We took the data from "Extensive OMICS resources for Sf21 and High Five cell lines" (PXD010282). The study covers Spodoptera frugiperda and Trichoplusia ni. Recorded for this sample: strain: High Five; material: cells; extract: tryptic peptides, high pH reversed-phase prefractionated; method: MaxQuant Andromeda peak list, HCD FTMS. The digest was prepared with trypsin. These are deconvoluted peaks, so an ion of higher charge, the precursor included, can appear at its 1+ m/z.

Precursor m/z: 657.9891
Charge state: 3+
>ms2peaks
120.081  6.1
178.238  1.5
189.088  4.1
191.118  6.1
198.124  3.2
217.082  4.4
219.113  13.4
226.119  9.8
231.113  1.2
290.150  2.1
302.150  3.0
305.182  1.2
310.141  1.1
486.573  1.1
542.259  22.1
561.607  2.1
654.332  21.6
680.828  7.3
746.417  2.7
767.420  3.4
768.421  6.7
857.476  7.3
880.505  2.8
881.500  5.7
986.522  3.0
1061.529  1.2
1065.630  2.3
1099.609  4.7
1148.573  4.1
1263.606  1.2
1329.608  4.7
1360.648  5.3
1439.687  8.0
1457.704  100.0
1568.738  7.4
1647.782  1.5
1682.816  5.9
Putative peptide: FAAPQPPDSWEGIRDGTK
Match probability: 99%
Mods: none
Formula: C88H130N24O28
Error: -1.6 ppm
Share of listed intensity explained: 65%
Backbone bonds with an ion: 8 of 17
Order not shown by the fragments: F1-A2, P4-Q5, S9-E11, G12-D15, G16-K18
Assignments:
imm F 120.081
a2 191.118
internal PQ-CO 198.124
b2 219.113
internal PQ 226.119
b3 290.150
y3 305.182
internal PPD 310.141
y15+++ 561.607
y12++ 680.828
y7 746.417
y10 1148.573
y11 1263.606
y12 1360.648
y13-H2O 1439.687
y13 1457.704
y14-NH3 1568.738
y15 1682.816